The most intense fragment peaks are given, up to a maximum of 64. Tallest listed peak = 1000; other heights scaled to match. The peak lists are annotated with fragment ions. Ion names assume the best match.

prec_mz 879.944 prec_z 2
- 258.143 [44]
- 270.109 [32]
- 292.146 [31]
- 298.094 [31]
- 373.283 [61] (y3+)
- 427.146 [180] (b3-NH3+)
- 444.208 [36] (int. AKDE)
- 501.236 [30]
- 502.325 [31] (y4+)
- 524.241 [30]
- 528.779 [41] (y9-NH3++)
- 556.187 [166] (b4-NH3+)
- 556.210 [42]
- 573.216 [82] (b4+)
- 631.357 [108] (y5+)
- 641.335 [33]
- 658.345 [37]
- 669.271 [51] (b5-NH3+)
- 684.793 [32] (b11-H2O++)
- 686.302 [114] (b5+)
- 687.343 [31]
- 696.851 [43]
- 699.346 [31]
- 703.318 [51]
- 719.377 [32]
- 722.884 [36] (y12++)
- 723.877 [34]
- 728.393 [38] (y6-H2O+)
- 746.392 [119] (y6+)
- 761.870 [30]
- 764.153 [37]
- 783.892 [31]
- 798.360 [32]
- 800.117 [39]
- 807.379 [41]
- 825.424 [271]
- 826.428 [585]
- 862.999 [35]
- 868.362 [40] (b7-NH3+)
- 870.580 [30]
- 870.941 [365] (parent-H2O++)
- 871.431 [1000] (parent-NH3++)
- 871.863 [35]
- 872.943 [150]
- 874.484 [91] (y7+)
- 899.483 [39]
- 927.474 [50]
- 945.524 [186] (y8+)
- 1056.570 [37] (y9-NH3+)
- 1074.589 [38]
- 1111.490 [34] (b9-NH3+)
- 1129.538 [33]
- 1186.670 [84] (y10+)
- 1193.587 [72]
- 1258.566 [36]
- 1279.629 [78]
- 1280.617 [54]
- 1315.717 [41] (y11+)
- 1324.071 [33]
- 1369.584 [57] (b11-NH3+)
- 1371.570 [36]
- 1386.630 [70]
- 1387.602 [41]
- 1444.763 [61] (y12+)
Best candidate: QE[Carbamidomethyl]EELQAKDEELLK (0.35); alternatively [Carbamidomethyl]-QEEELQAKDEELLK (0.25)
Observed mass: 1757.873 Da

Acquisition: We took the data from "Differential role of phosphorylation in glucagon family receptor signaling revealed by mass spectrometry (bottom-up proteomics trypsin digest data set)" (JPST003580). The origin of the sample is Homo sapiens. Conditions of this sample: strain: FreeStyle 293-F; material: cells; treatment: glucagon (1-29); dose: 1 µM; time: 10 min. Proteolysis: trypsin.